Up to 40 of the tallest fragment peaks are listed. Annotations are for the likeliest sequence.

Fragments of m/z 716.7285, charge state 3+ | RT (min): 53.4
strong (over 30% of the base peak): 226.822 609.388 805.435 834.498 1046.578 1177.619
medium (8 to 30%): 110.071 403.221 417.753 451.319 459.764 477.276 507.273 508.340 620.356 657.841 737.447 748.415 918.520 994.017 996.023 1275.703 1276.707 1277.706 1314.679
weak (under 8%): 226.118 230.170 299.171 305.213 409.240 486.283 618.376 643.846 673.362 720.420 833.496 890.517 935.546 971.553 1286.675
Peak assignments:
* 451.319 = y(1) +K[TMTpro]
* 508.340 = y(2) +G
* 609.388 = y(3) +T
* 737.447 = y(4) +Q
* 834.498 = y(5) +P
* 417.753 = y(5)^2
* 971.553 = y(6) +H
* 486.283 = y(6)^2
* 507.273 = b(2) +[TMTpro]-SD
* 620.356 = b(3) +I
* 748.415 = b(4) +Q
* 805.435 = b(5) +G
* 918.520 = b(6) +L
* 1046.578 = b(7) +Q
* 1177.619 = b(8) +M
* 1314.679 = b(9) +H
* 657.841 = b(9)^2
* 720.420 = y(4)-17
* 409.240 = y(5)-17^2
* 477.276 = y(6)-18^2
* 1286.675 = a(9)
* 226.118 = internal PQ
* 299.171 = internal IQG
* 110.071 = immonium H
* 305.213 = whole tag
Shortlist:
1. [TMTpro]-SDIQGLQMHPQTGK[TMTpro] (almost certain, 99%)
Modified residues: a TMTpro tag on the N-terminus and a TMTpro tag on K14 | Bond coverage: 12 of 13 | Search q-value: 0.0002 | From protein: Dipeptidyl anminopeptidase (Bd2519, Q6MK90) | Position in protein: 278-291

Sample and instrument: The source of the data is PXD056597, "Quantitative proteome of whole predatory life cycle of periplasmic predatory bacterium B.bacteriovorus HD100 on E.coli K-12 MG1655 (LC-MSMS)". The sample derives from Bdellovibrio bacteriovorus HD100. Experimental condition: strain: HD100 and K-12 MG1655; material: cell pellet; genotype: wild type; medium: Ca/HEPES buffer. Cleavage enzyme: trypsin. Note that the instrument was Orbitrap Fusion Lumos.